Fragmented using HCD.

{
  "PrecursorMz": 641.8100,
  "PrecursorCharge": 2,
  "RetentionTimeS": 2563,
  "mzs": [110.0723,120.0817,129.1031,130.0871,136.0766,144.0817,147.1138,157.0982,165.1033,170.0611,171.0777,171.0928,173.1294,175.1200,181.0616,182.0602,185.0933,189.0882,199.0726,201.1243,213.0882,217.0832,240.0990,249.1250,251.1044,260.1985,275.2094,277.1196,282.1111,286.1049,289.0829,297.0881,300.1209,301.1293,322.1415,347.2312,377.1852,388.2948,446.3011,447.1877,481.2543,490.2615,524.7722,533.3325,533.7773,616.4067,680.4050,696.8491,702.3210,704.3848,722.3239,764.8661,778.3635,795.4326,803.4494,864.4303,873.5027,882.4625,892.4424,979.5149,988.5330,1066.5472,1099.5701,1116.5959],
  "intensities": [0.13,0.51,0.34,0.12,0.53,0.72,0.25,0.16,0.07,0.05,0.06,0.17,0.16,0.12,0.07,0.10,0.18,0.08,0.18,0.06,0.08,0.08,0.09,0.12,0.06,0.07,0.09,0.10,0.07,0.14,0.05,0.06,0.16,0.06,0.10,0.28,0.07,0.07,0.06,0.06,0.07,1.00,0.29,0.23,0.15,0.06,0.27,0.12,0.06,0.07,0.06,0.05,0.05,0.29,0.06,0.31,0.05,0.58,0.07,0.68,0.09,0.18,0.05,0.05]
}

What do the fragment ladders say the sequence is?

The 2+ precursor ion, m/z 641.8100, has neutral mass 1281.605 Da.

y ions in order from the C-terminus, measured from water plus a proton (19.018):
y1 147.1138: +128.0960 = K
y2 260.1985: +113.0847 = L/I
y3 347.2312: +87.0327 = S
y4 446.3011: +99.0699 = V
y5 533.3325: +87.0314 = S
y6 680.4050: +147.0725 = F
y7 795.4326: +115.0276 = D
y8 882.4625: +87.0299 = S
y9 979.5149: +97.0524 = P
y10 1066.5472: +87.0323 = S
Final y -> MH+: 216.07 = maybe D + T, or E + S; order not shown

These steps get as far as {216.07}SPSDFSVSLK, leaving the gaps open. L = Leu or Ile.

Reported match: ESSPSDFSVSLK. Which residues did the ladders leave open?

ES accounts for the 216.07 gap (calc. 216.075).
The whole peptide comes to 1281.609 Da, against 1281.605 measured.

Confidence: probable, 90%
Peak identities:
120.0817: imm F
129.1031: y1-H2O
130.0871: y1-NH3
147.1138: y1
157.0982: internal SP-CO
173.1294: internal SL-CO
185.0933: internal SP
189.0882: a2
199.0726: b2-H2O
201.1243: internal SL
217.0832: b2
260.1985: y2
282.1111: internal PSD-H2O
286.1049: b3-H2O
300.1209: internal PSD
347.2312: y3
446.3011: y4
447.1877: internal PSDF
481.2543: y9-H2O++
490.2615: y9++
524.7722: y10-H2O++
533.3325: y5
533.7773: y10++
680.4050: y6
795.4326: y7
882.4625: y8
979.5149: y9
1066.5472: y10